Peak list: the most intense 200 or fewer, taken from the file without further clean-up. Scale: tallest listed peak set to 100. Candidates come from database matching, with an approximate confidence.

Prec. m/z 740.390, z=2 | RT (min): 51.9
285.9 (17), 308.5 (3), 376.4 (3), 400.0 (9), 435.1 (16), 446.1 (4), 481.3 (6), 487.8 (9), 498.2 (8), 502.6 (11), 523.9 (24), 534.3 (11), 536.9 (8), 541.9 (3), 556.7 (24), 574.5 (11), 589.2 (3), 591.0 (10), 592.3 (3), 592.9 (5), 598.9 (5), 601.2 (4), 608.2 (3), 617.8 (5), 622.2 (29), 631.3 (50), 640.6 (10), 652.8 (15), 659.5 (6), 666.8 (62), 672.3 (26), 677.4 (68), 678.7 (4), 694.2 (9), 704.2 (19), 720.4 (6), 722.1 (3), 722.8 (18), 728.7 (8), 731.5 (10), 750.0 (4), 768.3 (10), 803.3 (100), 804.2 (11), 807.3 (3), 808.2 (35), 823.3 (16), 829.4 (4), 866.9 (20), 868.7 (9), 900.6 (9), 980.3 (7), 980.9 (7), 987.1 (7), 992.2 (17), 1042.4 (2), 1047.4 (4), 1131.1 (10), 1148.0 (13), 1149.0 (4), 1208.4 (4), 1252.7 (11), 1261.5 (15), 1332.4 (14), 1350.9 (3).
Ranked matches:
1. SRIMALMPFTLAE	high, 99%
Molecular formula: C66H110N16O18S2; Theoretical neutral mass: 1478.7625 Da; Share of listed intensity explained: 47%; Cleavages seen: 7 of 12; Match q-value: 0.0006; Protein: Small ribosomal subunit protein bS18 (rpsR, A0A2T5III7); Measured neutral mass: 1478.765 Da
Fragment ions: 631.3 = b11(2+), 666.8 = b12(2+), 672.3 = b6, 677.4 = y6, 731.5 = precursor-H2O(2+), 803.3 = b7, 804.2 = b7 13C, 808.2 = y7, 900.6 = b8, 992.2 = y9, 1047.4 = b9, 1261.5 = b11, 1332.4 = b12

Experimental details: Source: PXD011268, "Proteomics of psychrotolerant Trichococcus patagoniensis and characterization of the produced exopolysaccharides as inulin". The material is from Trichococcus patagoniensis. Sample details: strain: DSM 18806T; material: cells; treatment: growth at 30 °C; extract: French press lysate, in-gel tryptic digest; fraction: gel slice d. The protease here was trypsin. Mass spectrometer LTQ Orbitrap, fragmentation CID. Fragment masses are of low resolution, good to about 0.5 m/z.